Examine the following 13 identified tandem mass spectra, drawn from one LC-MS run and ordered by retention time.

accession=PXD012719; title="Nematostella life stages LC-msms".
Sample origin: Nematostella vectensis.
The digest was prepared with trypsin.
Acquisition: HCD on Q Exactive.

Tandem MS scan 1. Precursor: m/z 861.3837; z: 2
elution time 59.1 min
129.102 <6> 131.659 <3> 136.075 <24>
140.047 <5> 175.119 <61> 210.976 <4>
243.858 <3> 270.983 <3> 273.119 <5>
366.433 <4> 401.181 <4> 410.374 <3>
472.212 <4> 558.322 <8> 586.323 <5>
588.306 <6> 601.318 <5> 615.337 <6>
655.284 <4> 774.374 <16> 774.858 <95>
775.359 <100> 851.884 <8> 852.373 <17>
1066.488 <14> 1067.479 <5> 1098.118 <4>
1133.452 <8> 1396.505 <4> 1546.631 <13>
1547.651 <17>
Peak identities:
  175.119 y1
  588.306 y6
  774.374 y8
  1066.488 y10
  774.858 y13++
  655.284 b5
  1133.452 b9
  1546.631 b14
  273.119 y2-NH3
  401.181 y4-NH3
  472.212 y5-NH3
  851.884 parent-H2O++
  852.373 parent-NH3++
  136.075 immonium Y
  775.359 y13++ isotope
Matches: {"GDYYRYEGEVAGADR with an M+1 precursor": "90%"}
Protein match: 14-3-3 domain-containing protein (NEMVEDRAFT_v1g184113, A7S0E0) | Measured neutral mass: 1720.753 Da (M+1 peak)

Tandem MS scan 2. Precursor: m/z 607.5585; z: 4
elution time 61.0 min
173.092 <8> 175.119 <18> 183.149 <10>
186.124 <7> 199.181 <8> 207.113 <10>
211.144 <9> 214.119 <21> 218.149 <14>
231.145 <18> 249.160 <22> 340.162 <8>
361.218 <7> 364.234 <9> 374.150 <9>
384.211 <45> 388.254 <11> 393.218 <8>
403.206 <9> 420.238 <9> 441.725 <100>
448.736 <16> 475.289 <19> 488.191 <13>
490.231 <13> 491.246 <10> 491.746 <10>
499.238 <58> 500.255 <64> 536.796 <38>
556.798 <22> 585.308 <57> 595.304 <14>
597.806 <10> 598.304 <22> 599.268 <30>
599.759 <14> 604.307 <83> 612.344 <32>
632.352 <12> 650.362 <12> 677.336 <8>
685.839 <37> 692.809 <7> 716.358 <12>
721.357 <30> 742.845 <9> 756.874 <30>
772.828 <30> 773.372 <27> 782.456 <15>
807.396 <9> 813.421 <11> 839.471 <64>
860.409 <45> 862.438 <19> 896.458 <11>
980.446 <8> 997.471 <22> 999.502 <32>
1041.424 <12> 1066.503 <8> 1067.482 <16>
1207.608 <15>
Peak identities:
  175.119 y1
  361.218 y3
  716.358 y6
  773.372 y7
  860.409 y8
  997.471 y9
  499.238 y9++
  1207.608 y11
  604.307 y11++
  403.206 y11+++
  685.839 y12++
  721.357 y13++
  756.874 y14++
  807.396 y15++
  364.234 b3
  650.362 b6
  813.421 b7
  980.446 y9-NH3
  490.231 y9-H2O++
  595.304 y11-H2O++
  632.352 b6-H2O
  896.458 b8-H2O
  448.736 b8-H2O++
  199.181 a2
Matches: {"LIHQGTYTAAYPLHSGPEEVSR with an M+1 precursor": "99%"}
Protein match: Anoctamin (NEMVEDRAFT_v1g30680, A7RKU9) | Measured neutral mass: 2426.205 Da (M+1 peak)

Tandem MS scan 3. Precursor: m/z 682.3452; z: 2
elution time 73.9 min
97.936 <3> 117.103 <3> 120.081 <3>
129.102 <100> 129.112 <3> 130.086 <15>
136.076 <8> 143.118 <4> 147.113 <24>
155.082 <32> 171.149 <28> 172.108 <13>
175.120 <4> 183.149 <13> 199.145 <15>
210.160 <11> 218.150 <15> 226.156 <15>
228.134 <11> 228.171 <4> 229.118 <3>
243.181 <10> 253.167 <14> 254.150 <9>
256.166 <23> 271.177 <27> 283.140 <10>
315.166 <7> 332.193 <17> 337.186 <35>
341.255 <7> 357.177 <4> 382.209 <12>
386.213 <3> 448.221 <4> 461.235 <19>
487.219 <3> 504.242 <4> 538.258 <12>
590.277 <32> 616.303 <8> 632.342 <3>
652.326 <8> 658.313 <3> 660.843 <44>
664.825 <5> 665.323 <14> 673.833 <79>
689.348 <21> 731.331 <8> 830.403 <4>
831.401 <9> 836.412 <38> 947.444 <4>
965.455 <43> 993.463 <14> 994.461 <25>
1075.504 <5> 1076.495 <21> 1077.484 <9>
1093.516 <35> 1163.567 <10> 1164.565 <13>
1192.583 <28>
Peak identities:
  147.113 y1
  218.150 y2
  332.193 y3
  461.235 y4
  590.277 y5
  689.348 y6
  836.412 y7
  965.455 y8
  1093.516 y9
  1192.583 y10
  172.108 b1
  271.177 b2
  129.102 y1-H2O
  130.086 y1-NH3
  315.166 y3-NH3
  947.444 y8-H2O
  1075.504 y9-H2O
  1076.495 y9-NH3
  538.258 y9-H2O++
  253.167 b2-H2O
  254.150 b2-NH3
  382.209 b3-NH3
  658.313 b5-NH3
  243.181 a2
  673.833 parent-NH3++
  228.134 VQ internal
  229.118 VE internal
  357.177 VQE internal
  504.242 VQEF internal
  120.081 immonium F
Matches: {"(carb)-KVQEFVEENAK": "85%"}
Precursor error: -1.5 ppm | Protein match: phosphoenolpyruvate carboxykinase (GTP) (NEMVEDRAFT_v1g166166, A7S416) | Measured neutral mass: 1362.676 Da

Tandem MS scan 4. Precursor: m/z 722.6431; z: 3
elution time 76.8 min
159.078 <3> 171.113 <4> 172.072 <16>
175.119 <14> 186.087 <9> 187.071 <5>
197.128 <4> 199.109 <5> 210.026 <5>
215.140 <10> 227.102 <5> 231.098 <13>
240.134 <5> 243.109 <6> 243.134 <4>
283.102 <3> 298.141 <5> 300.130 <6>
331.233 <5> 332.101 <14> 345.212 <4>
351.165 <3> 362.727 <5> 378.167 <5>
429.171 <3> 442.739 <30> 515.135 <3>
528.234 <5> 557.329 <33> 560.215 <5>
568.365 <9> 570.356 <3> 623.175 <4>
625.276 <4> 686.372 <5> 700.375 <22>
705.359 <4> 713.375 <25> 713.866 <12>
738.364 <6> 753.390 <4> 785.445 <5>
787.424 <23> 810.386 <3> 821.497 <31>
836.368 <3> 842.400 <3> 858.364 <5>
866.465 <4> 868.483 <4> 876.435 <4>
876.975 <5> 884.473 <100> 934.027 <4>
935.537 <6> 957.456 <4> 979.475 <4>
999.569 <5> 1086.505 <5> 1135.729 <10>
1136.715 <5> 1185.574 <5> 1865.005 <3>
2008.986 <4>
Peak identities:
  331.233 y3
  557.329 y5
  686.372 y6
  787.424 y7
  884.473 y8
  442.739 y8++
  172.072 b2
  332.101 b3
  623.175 b5
  866.465 y8-H2O
  159.078 GE-CO internal
  171.113 PT-CO internal
  186.087 AN internal
  187.071 GE internal
  199.109 PT internal
  227.102 EP internal
  231.098 TE internal
  243.109 GAN internal
  298.141 PEA internal
Matches: {"NGC(cam)MC(cam)VGEGANMPTEPEAIK with an M+1 precursor": "90%"}
Measured neutral mass: 2164.907 Da (M+1 peak)

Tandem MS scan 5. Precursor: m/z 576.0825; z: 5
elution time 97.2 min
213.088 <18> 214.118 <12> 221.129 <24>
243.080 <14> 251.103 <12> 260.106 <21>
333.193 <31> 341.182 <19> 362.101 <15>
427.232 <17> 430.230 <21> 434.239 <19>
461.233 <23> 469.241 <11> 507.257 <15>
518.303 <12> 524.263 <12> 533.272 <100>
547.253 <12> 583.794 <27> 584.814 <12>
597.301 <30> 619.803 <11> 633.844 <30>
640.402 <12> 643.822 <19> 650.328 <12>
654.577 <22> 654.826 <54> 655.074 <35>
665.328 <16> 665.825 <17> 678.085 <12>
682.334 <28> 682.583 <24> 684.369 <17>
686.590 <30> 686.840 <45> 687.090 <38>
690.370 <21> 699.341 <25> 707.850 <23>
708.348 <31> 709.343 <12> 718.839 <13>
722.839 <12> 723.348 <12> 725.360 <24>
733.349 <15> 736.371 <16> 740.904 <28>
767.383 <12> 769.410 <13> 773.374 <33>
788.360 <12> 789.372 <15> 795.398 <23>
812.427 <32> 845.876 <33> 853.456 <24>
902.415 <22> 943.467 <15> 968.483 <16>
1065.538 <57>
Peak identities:
  333.193 y2
  434.239 y3
  597.301 y4
  725.360 y5
  853.456 y6
  427.232 y6++
  968.483 y7
  1065.538 y8
  533.272 y8++
  583.794 y9++
  665.328 y10++
  722.839 y11++
  788.360 y12++
  845.876 y13++
  902.415 y14++
  682.334 y16+++
  260.106 b2
  547.253 b4
  943.467 b7
  773.374 b12++
  524.263 y8-H2O++
  243.080 b2-NH3
  213.088 PD internal
  341.182 PDK internal
  362.101 DMD internal
  469.241 PDKQ internal
  733.349 PDKQYT internal
  665.825 y10++ isotope
Matches: {"MQMRPWLKIDMDYTPDKQYTWK with an M+2 precursor": "99%"}
Protein match: Vitellogenin (NEMVEDRAFT_v1g205229, A7S177) | Measured neutral mass: 2875.376 Da (M+2 peak)

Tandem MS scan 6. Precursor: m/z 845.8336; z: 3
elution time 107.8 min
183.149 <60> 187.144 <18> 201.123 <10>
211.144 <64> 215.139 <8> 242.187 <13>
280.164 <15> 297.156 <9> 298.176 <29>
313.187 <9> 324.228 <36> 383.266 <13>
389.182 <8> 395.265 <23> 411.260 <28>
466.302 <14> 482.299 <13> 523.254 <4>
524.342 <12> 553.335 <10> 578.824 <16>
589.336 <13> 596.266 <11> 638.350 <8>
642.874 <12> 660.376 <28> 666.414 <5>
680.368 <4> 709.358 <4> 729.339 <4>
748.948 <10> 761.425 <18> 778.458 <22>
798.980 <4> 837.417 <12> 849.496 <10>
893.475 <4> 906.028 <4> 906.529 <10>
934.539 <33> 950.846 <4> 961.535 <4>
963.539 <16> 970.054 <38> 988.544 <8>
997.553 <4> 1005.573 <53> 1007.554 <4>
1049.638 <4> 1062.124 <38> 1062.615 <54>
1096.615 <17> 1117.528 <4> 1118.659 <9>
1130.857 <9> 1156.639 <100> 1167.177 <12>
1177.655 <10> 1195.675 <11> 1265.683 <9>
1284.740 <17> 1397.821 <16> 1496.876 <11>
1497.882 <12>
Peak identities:
  660.376 y6
  761.425 y7
  988.544 y9
  1156.639 y11
  578.824 y11++
  1284.740 y12
  642.874 y12++
  1397.821 y13
  1496.876 y14
  748.948 y14++
  906.028 y17++
  934.539 y18++
  970.054 y19++
  1005.573 y20++
  1062.124 y21++
  1118.659 y22++
  1167.177 y23++
  778.458 y23+++
  201.123 b2
  298.176 b3
  411.260 b4
  524.342 b5
  666.414 b7
  242.187 y2-H2O
  961.535 y19-NH3++
  280.164 b3-H2O
  383.266 a4
  183.149 PL-CO internal
  211.144 PL internal
  297.156 PAQ internal
  313.187 LAAG internal
  324.228 PLL internal
  395.265 PLLA internal
  466.302 PLLAA internal
  906.529 y17++ isotope
  1497.882 y14 isotope
Matches: {"ISPLLAAGNTVVLKPAQVTPMTALK with an M+2 precursor": "99%"}
Protein match: 10-formyltetrahydrofolate dehydrogenase (NEMVEDRAFT_v1g200699, A7RQR3) | Measured neutral mass: 2534.479 Da (M+2 peak)

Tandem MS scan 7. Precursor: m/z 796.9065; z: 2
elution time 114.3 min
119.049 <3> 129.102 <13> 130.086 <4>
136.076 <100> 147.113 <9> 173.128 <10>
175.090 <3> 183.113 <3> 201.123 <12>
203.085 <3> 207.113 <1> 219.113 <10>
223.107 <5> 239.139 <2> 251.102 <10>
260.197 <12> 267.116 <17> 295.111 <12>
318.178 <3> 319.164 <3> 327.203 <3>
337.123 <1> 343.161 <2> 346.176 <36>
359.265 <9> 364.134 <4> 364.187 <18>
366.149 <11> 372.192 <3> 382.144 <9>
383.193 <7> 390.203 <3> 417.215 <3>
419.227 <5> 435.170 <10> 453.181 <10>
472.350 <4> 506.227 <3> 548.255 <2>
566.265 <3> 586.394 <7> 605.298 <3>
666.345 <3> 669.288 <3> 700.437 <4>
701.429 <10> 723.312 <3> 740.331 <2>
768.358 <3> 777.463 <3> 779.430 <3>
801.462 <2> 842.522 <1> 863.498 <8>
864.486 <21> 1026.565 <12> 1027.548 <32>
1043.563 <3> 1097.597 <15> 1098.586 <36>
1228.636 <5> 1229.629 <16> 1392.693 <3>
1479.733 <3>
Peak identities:
  147.113 y1
  260.197 y2
  359.265 y3
  472.350 y4
  586.394 y5
  701.429 y6
  864.486 y7
  1027.548 y8
  1098.586 y9
  1229.629 y10
  1392.693 y11
  1479.733 y12
  201.123 b2
  364.187 b3
  566.265 b5
  129.102 y1-H2O
  130.086 y1-NH3
  183.113 b2-H2O
  346.176 b3-H2O
  548.255 b5-H2O
  173.128 a2
  175.090 MA-CO internal
  203.085 MA internal
  223.107 SY-CO internal
  251.102 SY internal
  267.116 YM-CO internal
  295.111 YM internal
  327.203 NLV internal
  343.161 N(deam)NL internal
  364.134 SYM-H2O internal
  366.149 YMA internal
  382.144 SYM internal
  453.181 SYMA internal
  506.227 YN(deam)NL internal
  136.076 immonium Y
Matches: {"LSYMAYYN(deam)NLVLK": "90%"}
Precursor error: +1.8 ppm | Protein match: Vitellogenin (NEMVEDRAFT_v1g205229, A7S177) | Measured neutral mass: 1591.798 Da

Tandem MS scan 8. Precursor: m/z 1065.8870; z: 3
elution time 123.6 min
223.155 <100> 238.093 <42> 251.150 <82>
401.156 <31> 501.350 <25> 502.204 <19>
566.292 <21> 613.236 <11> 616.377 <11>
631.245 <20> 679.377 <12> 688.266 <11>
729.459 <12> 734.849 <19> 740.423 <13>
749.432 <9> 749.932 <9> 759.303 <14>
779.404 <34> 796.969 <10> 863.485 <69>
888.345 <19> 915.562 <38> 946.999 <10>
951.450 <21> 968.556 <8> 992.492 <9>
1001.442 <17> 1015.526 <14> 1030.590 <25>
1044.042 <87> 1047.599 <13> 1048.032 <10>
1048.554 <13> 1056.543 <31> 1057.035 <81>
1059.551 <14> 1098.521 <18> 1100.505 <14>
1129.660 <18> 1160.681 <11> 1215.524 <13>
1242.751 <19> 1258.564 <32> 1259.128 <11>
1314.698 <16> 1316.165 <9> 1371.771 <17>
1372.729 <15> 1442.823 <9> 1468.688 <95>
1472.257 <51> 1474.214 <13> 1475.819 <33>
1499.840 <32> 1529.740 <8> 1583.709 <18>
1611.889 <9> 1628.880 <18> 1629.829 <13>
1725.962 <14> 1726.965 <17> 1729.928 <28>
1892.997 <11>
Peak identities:
  779.404 y7
  951.450 y9
  1098.521 y10
  1258.564 y11
  1468.688 y13
  734.849 y13++
  1583.709 y14
  1314.698 y23++
  1472.257 y26++
  251.150 b2
  566.292 b5
  679.377 b6
  749.432 b13++
  1725.962 b15
  863.485 b15++
  968.556 b17++
  740.423 b13-H2O++
  796.969 b14-H2O++
  223.155 a2
  1059.551 parent-NH3+++
  749.932 b13++ isotope
  1726.965 b15 isotope
Matches: {"HISLDIPRLHLTTIDPIC(cam)FGDAFTGVER with an M+2 precursor": "90%"}
Protein match: Vitellogenin (NEMVEDRAFT_v1g205229, A7S177) | Measured neutral mass: 3194.639 Da (M+2 peak)

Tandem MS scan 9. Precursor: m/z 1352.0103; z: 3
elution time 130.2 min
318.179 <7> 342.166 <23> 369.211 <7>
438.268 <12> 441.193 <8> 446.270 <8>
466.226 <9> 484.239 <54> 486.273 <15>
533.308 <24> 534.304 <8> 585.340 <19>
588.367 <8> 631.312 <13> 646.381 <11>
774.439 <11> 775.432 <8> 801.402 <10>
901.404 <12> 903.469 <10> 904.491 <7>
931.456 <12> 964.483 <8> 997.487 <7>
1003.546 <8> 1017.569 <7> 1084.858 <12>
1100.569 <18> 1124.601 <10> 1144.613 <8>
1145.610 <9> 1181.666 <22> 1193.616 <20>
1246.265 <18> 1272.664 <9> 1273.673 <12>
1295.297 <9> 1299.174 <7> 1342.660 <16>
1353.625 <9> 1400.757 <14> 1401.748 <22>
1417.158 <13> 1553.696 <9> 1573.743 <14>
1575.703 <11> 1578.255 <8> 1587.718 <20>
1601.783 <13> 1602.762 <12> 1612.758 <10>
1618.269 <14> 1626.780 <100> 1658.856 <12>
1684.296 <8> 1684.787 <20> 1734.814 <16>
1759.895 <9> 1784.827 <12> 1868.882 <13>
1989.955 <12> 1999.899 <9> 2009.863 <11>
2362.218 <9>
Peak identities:
  588.367 y5
  1612.758 y14
  1784.827 y16
  1578.255 y28++
  1626.780 y29++
  1684.296 y30++
  1734.814 y31++
  318.179 b3
  486.273 b5
  585.340 b6
  801.402 b8
  1618.269 y29-NH3++
  1573.743 b29-H2O++
  369.211 PAVT internal
  1684.787 y30++ isotope
Matches: {"VAFPAVTDPPILVQSTQNDKFGDYQC(cam)NSAMGLSQILK with an M+1 precursor": "90%"}
Measured neutral mass: 4053.009 Da (M+1 peak)

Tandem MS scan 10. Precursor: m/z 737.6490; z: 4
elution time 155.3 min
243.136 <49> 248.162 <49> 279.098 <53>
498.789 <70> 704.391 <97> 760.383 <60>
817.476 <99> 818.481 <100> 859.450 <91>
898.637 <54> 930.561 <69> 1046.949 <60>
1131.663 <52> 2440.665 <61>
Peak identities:
  248.162 y2
  704.391 y6
  817.476 y7
  930.561 y8
  279.098 b2
  760.383 b7
  859.450 b8
  818.481 y7 isotope
Matches: {"YDLPASLVILSESNEVANTLLTQQVTK with an M+1 precursor": "85%"}
Protein match: PAT complex subunit CCDC47 (NEMVEDRAFT_v1g203929, A7RYA4) | Measured neutral mass: 2946.567 Da (M+1 peak)

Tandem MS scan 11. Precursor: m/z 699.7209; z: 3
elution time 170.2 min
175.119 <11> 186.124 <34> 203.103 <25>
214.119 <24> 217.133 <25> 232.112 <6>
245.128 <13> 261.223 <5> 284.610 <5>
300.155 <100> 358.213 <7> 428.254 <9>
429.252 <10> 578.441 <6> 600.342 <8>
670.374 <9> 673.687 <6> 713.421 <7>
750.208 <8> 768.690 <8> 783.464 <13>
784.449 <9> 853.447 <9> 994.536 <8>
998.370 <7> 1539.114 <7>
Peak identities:
  203.103 y2
  300.155 y3
  428.254 y4
  670.374 y6
  783.464 y7
  214.119 b2
  186.124 a2
  217.133 PF-CO internal
  245.128 PF internal
  358.213 PFL internal
  429.252 LAPF internal
  600.342 PFLIE internal
  713.421 PFLIEL internal
Matches: {"NVDVASWLAPFLIELKPPS with an M+1 precursor": "90%"}
Measured neutral mass: 2096.141 Da (M+1 peak)

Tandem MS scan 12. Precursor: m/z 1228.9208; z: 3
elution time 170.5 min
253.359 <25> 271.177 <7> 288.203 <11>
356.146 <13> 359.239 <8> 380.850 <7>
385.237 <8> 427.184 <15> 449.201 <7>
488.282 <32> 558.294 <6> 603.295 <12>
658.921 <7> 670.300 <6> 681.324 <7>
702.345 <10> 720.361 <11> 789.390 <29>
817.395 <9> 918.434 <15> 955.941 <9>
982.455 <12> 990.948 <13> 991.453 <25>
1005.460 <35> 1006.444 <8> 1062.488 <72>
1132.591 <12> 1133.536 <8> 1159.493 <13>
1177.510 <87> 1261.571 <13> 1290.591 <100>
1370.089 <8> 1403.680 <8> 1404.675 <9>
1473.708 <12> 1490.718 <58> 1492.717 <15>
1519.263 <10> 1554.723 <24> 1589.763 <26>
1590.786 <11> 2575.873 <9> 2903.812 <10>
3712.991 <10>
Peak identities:
  288.203 y2
  359.239 y3
  488.282 y4
  789.390 y6
  918.434 y7
  1005.460 y8
  1062.488 y9
  1177.510 y10
  1290.591 y11
  1403.680 y12
  702.345 y12++
  1490.718 y13
  1589.763 y14
  449.201 b4
  720.361 b7
  1554.723 b14
  990.948 b18++
  271.177 y2-NH3
  1159.493 y10-H2O
  1473.708 y13-NH3
  817.395 b15-H2O++
  982.455 b18-NH3++
  356.146 PEE internal
  427.184 PEEA internal
  991.453 b18++ isotope
  1404.675 y12 isotope
Matches: {"FTEAATVLEDYAKDPEEAIVSLLDGSEWDEALR with an M+2 precursor": "99%"}
Protein match: Elongator complex protein 1 (NEMVEDRAFT_v1g189570, A7SGD5) | Measured neutral mass: 3683.741 Da (M+2 peak)

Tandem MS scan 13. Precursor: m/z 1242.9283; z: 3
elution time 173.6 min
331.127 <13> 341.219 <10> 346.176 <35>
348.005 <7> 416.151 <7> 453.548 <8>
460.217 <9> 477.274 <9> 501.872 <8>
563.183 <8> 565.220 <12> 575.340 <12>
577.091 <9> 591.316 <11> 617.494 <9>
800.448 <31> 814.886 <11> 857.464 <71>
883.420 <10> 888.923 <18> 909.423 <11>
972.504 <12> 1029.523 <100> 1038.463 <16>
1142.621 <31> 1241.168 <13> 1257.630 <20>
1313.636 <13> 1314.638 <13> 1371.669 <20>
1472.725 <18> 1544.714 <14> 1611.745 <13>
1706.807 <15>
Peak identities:
  575.340 y5
  800.448 y7
  857.464 y8
  972.504 y9
  1029.523 y10
  1142.621 y11
  1257.630 y12
  1371.669 y13
  1472.725 y14
  1706.807 y16
  477.274 b4
  591.316 b5
  1313.636 b11
  346.176 b3-H2O
  1611.745 b13-NH3
  331.127 TND internal
  341.219 ILN internal
  1314.638 b11 isotope
Matches: {"YSILNPGYYELWEFMIYATNDIGDGPQSDIIK with an M+1 precursor": "90%"}
Protein match: Neuroglian (NEMVEDRAFT_v1g240518, A7RT95) | Measured neutral mass: 3725.763 Da (M+1 peak)